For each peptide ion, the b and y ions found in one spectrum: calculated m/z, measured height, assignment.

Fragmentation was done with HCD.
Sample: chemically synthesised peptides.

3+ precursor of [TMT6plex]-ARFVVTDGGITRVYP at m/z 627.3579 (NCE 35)
m/z 116.071, Int. 140 <y(1)>
m/z 229.158, Int. 80 <b(2)++>
m/z 279.134, Int. 70 <y(2)>
m/z 302.692, Int. 20 <b(3)++>
m/z 352.226, Int. 50 <b(4)++>
m/z 401.760, Int. 60 <b(5)++>
m/z 452.284, Int. 80 <b(6)++>
m/z 509.798, Int. 999 <b(7)++>
m/z 534.303, Int. 40 <y(4)>
m/z 538.309, Int. 40 <b(8)++>
m/z 566.819, Int. 90 <b(9)++>
m/z 623.361, Int. 140 <b(10)++>
m/z 635.351, Int. 50 <y(5)>
m/z 673.885, Int. 30 <b(11)++>
m/z 703.445, Int. 10 <b(4)>
m/z 748.435, Int. 20 <y(6)>
m/z 801.470, Int. 20 <b(13)++>
m/z 802.514, Int. 20 <b(5)>
m/z 805.457, Int. 40 <y(7)>
m/z 862.478, Int. 659 <y(8)>
m/z 883.002, Int. 30 <b(14)++>
m/z 977.505, Int. 90 <y(9)>
m/z 1018.588, Int. 10 <b(7)>
m/z 1078.553, Int. 90 <y(10)>
m/z 1132.631, Int. 20 <b(9)>
m/z 1177.621, Int. 30 <y(11)>

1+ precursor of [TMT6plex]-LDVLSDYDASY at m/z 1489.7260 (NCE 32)
m/z 343.254, Int. 130 <b(1)>
m/z 458.281, Int. 869 <b(2)>
m/z 557.350, Int. 569 <b(3)>
m/z 670.434, Int. 500 <b(4)>
m/z 757.466, Int. 200 <b(5)>
m/z 872.493, Int. 999 <b(6)>
m/z 1035.556, Int. 170 <b(7)>
m/z 1150.583, Int. 879 <b(8)>
m/z 1221.620, Int. 250 <b(9)>
m/z 1308.652, Int. 150 <b(10)>

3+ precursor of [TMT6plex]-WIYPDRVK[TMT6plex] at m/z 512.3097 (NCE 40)
m/z 316.226, Int. 729 <y(3)++>
m/z 373.740, Int. 20 <y(4)++>
m/z 376.276, Int. 899 <y(1)>
m/z 416.250, Int. 949 <b(1)>
m/z 422.266, Int. 100 <y(5)++>
m/z 475.344, Int. 470 <y(2)>
m/z 503.798, Int. 170 <y(6)++>
m/z 529.334, Int. 999 <b(2)>
m/z 530.792, Int. 180 <b(6)++>
m/z 560.340, Int. 210 <y(7)++>
m/z 631.445, Int. 60 <y(3)>
m/z 692.397, Int. 509 <b(3)>
m/z 746.472, Int. 50 <y(4)>
m/z 843.525, Int. 220 <y(5)>
m/z 904.477, Int. 220 <b(5)>
m/z 1006.588, Int. 160 <y(6)>
m/z 1119.672, Int. 120 <y(7)>

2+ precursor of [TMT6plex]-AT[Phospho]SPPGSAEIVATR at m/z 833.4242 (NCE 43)
m/z 175.119, Int. 889 <y(1)>
m/z 276.167, Int. 200 <y(2)>
m/z 301.207, Int. 999 <b(1)>
m/z 347.204, Int. 250 <y(3)>
m/z 446.272, Int. 220 <y(4)>
m/z 482.221, Int. 60 <b(2)>
m/z 549.301, Int. 90 <y(11)++>
m/z 559.356, Int. 519 <y(5)>
m/z 569.253, Int. 50 <b(3)>
m/z 688.399, Int. 80 <y(6)>
m/z 759.436, Int. 100 <y(7)>
m/z 846.468, Int. 100 <y(8)>
m/z 903.489, Int. 160 <y(9)>
m/z 1000.542, Int. 400 <y(10)>
m/z 1097.595, Int. 669 <y(11)>
m/z 1107.492, Int. 60 <b(9)>
m/z 1184.627, Int. 280 <y(12)>

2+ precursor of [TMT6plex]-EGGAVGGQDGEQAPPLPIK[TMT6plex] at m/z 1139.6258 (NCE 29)
m/z 359.213, Int. 90 <b(1)>
m/z 376.276, Int. 310 <y(1)>
m/z 416.234, Int. 30 <b(2)>
m/z 473.256, Int. 40 <b(3)>
m/z 489.360, Int. 10 <y(2)>
m/z 544.293, Int. 130 <b(4)>
m/z 586.413, Int. 839 <y(3)>
m/z 643.361, Int. 220 <b(5)>
m/z 699.497, Int. 40 <y(4)>
m/z 700.383, Int. 60 <b(6)>
m/z 757.404, Int. 40 <b(7)>
m/z 796.549, Int. 120 <y(5)>
m/z 885.463, Int. 90 <b(8)>
m/z 893.602, Int. 999 <y(6)>
m/z 964.639, Int. 120 <y(7)>
m/z 1000.490, Int. 370 <b(9)>
m/z 1057.511, Int. 40 <b(10)>
m/z 1092.698, Int. 30 <y(8)>
m/z 1186.554, Int. 130 <b(11)>
m/z 1278.762, Int. 170 <y(10)>
m/z 1314.612, Int. 270 <b(12)>
m/z 1385.649, Int. 609 <b(13)>
m/z 1393.789, Int. 30 <y(11)>
m/z 1482.702, Int. 30 <b(14)>
m/z 1578.869, Int. 20 <y(13)>
m/z 1635.890, Int. 60 <y(14)>
m/z 1692.839, Int. 160 <b(16)>
m/z 1734.959, Int. 10 <y(15)>
m/z 1902.976, Int. 30 <b(18)>
m/z 1920.039, Int. 10 <y(18)>

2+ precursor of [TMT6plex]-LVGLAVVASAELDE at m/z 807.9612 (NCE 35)
m/z 148.060, Int. 90 <y(1)>
m/z 263.087, Int. 150 <y(2)>
m/z 343.254, Int. 90 <b(1)>
m/z 376.171, Int. 50 <y(3)>
m/z 442.323, Int. 70 <b(2)>
m/z 499.344, Int. 70 <b(3)>
m/z 612.428, Int. 190 <b(4)>
m/z 683.465, Int. 709 <b(5)>
m/z 782.534, Int. 999 <b(6)>
m/z 881.602, Int. 280 <b(7)>
m/z 952.639, Int. 150 <b(8)>
m/z 1039.671, Int. 40 <b(9)>
m/z 1239.751, Int. 40 <b(11)>

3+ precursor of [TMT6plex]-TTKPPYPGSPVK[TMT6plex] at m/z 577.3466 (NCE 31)
m/z 286.702, Int. 300 <y(3)++>
m/z 329.210, Int. 60 <b(4)++>
m/z 330.218, Int. 80 <y(4)++>
m/z 376.276, Int. 250 <y(1)>
m/z 377.737, Int. 140 <b(5)++>
m/z 407.255, Int. 519 <y(6)++>
m/z 459.268, Int. 569 <b(6)++>
m/z 475.344, Int. 130 <y(2)>
m/z 507.795, Int. 100 <b(7)++>
m/z 536.305, Int. 70 <b(8)++>
m/z 537.313, Int. 20 <y(8)++>
m/z 560.361, Int. 549 <b(3)>
m/z 572.397, Int. 749 <y(3)>
m/z 579.821, Int. 270 <b(9)++>
m/z 585.840, Int. 519 <y(9)++>
m/z 657.413, Int. 60 <b(4)>
m/z 659.429, Int. 150 <y(4)>
m/z 716.450, Int. 250 <y(5)>
m/z 813.503, Int. 999 <y(6)>
m/z 917.529, Int. 529 <b(6)>
m/z 976.567, Int. 20 <y(7)>
m/z 1071.604, Int. 20 <b(8)>
m/z 1073.619, Int. 70 <y(8)>
m/z 1158.636, Int. 20 <b(9)>

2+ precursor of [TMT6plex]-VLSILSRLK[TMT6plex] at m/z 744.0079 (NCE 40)
m/z 329.239, Int. 999 <b(1)>
m/z 376.276, Int. 440 <y(1)>
m/z 442.323, Int. 370 <b(2)>
m/z 489.360, Int. 200 <y(2)>
m/z 499.832, Int. 150 <b(7)++>
m/z 529.355, Int. 390 <b(3)>
m/z 579.892, Int. 40 <y(8)++>
m/z 642.439, Int. 200 <b(4)>
m/z 645.461, Int. 40 <y(3)>
m/z 732.493, Int. 130 <y(4)>
m/z 755.523, Int. 180 <b(5)>
m/z 842.555, Int. 90 <b(6)>
m/z 845.577, Int. 180 <y(5)>
m/z 958.661, Int. 110 <y(6)>
m/z 998.656, Int. 90 <b(7)>
m/z 1045.693, Int. 490 <y(7)>
m/z 1111.740, Int. 40 <b(8)>
m/z 1158.777, Int. 739 <y(8)>

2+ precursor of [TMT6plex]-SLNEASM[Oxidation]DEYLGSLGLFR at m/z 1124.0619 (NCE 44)
m/z 175.119, Int. 589 <y(1)>
m/z 317.202, Int. 999 <b(1)>
m/z 322.187, Int. 100 <y(2)>
m/z 430.286, Int. 400 <b(2)>
m/z 435.271, Int. 60 <y(3)>
m/z 492.293, Int. 180 <y(4)>
m/z 544.329, Int. 639 <b(3)>
m/z 605.377, Int. 160 <y(5)>
m/z 673.372, Int. 639 <b(4)>
m/z 692.409, Int. 80 <y(6)>
m/z 744.409, Int. 400 <b(5)>
m/z 749.430, Int. 160 <y(7)>
m/z 831.441, Int. 220 <b(6)>
m/z 862.515, Int. 100 <y(8)>
m/z 1025.578, Int. 260 <y(9)>
m/z 1093.503, Int. 20 <b(8)>
m/z 1154.620, Int. 420 <y(10)>
m/z 1222.546, Int. 40 <b(9)>
m/z 1269.647, Int. 100 <y(11)>

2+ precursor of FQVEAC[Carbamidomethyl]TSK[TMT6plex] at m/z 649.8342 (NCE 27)
m/z 276.134, Int. 999 <b(2)>
m/z 375.203, Int. 270 <b(3)>
m/z 376.276, Int. 350 <y(1)>
m/z 463.308, Int. 260 <y(2)>
m/z 504.245, Int. 150 <b(4)>
m/z 512.271, Int. 190 <y(7)++>
m/z 564.355, Int. 300 <y(3)>
m/z 575.282, Int. 120 <b(5)>
m/z 724.386, Int. 619 <y(4)>
m/z 795.423, Int. 569 <y(5)>
m/z 924.466, Int. 539 <y(6)>
m/z 1023.534, Int. 490 <y(7)>

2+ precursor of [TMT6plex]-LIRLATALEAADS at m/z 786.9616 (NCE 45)
m/z 106.050, Int. 160 <y(1)>
m/z 221.077, Int. 320 <y(2)>
m/z 343.254, Int. 490 <b(1)>
m/z 449.308, Int. 430 <b(6)++>
m/z 456.338, Int. 320 <b(2)>
m/z 484.826, Int. 789 <b(7)++>
m/z 541.368, Int. 559 <b(8)++>
m/z 605.890, Int. 999 <b(9)++>
m/z 612.439, Int. 170 <b(3)>
m/z 641.408, Int. 120 <b(10)++>
m/z 725.523, Int. 60 <b(4)>
m/z 897.608, Int. 160 <b(6)>
m/z 968.645, Int. 320 <b(7)>
m/z 1081.729, Int. 120 <b(8)>
m/z 1210.772, Int. 190 <b(9)>

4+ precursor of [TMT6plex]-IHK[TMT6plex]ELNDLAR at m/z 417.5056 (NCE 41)
m/z 175.119, Int. 739 <y(1)>
m/z 240.660, Int. 629 <b(2)++>
m/z 246.156, Int. 310 <y(2)>
m/z 279.862, Int. 80 <b(3)+++>
m/z 322.876, Int. 100 <b(4)+++>
m/z 343.254, Int. 999 <b(1)>
m/z 359.240, Int. 430 <y(3)>
m/z 360.571, Int. 10 <b(5)+++>
m/z 419.289, Int. 330 <b(3)++>
m/z 474.267, Int. 180 <y(4)>
m/z 480.313, Int. 130 <b(2)>
m/z 483.810, Int. 210 <b(4)++>
m/z 588.310, Int. 180 <y(5)>
m/z 701.394, Int. 50 <y(6)>
m/z 830.437, Int. 20 <y(7)>